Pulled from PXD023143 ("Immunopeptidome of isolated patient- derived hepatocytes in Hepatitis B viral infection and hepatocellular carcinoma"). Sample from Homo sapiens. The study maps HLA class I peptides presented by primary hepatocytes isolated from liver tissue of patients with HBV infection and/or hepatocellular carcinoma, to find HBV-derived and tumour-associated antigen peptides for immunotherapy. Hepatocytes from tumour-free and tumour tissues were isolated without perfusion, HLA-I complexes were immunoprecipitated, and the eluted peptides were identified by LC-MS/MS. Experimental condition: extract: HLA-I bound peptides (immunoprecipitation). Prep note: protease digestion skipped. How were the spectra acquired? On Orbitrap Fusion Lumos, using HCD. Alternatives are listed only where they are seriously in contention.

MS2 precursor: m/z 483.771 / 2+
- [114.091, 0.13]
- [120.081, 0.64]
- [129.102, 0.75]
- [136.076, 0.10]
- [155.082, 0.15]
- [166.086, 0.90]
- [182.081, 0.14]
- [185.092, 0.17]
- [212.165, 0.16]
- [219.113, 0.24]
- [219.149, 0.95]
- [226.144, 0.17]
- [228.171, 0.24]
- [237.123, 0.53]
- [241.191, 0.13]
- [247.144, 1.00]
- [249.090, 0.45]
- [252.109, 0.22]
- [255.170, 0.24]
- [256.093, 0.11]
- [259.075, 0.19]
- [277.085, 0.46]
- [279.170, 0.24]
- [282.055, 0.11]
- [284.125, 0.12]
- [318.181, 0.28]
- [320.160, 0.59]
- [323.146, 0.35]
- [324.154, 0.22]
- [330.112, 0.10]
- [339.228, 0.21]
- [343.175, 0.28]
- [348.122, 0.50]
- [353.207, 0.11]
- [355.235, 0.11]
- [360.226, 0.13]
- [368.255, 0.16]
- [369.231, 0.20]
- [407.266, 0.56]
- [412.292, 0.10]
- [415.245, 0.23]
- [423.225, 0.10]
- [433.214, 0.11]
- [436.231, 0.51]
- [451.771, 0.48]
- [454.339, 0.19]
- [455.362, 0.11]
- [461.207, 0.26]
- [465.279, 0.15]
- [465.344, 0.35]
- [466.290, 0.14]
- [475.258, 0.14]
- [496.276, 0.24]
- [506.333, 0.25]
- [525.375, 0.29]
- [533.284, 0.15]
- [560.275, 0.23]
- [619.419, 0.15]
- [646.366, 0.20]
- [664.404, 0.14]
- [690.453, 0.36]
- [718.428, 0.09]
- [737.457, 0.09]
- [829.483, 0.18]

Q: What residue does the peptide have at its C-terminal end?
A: F, that is, phenylalanine.

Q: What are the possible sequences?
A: M[Oxidation]EALVKLF
Estimated probability: 0.99

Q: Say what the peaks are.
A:
166.086,y1
279.170,y2
407.266,y3
506.333,y4
619.419,y5
690.453,y6
277.085,b2
348.122,b3
461.207,b4
560.275,b5
259.075,b2-18
284.125,b3-64
330.112,b3-18
496.276,b5-64
737.457,b7-64
249.090,a2
433.214,a4
451.771,prec-64^2
475.258,prec-17^2
412.292,int ALVK
454.339,int LVKL
120.081,imm. F

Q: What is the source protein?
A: Diacylglycerol O-acyltransferase 2 (DGAT2, Q96PD7), residues 363 to 370.

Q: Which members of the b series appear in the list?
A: b2, b3, b4 and b5.

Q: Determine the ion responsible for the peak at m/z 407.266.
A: m/z 407.266 is assigned as y3, that is, the last 3 residues (KLF), charge 1+.

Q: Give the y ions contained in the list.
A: y1, y2, y3, y4, y5 and y6.